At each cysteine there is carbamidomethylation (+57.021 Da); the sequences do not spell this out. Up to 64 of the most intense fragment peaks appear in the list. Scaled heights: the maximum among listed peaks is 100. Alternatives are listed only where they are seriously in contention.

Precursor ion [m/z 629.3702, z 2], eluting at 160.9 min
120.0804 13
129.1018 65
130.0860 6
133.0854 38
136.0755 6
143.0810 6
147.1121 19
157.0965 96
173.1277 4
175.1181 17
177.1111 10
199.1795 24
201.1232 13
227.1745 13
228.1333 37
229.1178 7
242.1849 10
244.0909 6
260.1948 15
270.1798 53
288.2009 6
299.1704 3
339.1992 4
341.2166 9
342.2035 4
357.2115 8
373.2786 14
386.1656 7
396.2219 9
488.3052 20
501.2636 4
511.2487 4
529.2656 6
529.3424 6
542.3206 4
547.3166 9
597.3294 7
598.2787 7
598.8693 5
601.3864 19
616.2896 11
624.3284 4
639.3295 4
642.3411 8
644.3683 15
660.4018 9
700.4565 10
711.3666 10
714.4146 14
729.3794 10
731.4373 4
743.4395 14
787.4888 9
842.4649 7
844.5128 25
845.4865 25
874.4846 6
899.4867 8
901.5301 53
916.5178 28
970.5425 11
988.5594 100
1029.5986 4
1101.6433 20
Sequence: (carb)-LLSGGSVLDIIK (confidence 99%)
Modifications: carbamylation on the N-terminus
Elemental formula: C56H100N14O18
Mass error: -6.5 ppm
Bonds covered: 11 of 11
Peak annotations:
129.1018: a1
130.0860: y1-NH3
147.1121: y1
157.0965: b1
173.1277: internal LS-CO
199.1795: internal II-CO
201.1232: internal LS
227.1745: internal II
229.1178: internal LD
242.1849: a2
260.1948: y2
270.1798: b2
339.1992: b3-H2O
342.2035: internal LDI
357.2115: b3
373.2786: y3
396.2219: b4-H2O
488.3052: y4
542.3206: y11-H2O++
601.3864: y5
700.4565: y6
787.4888: y7
844.5128: y8
901.5301: y9
970.5425: y10-H2O
988.5594: y10
1101.6433: y11

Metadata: The sample was obtained from Homo sapiens. Enzyme: trypsin. The method of fragmentation was HCD.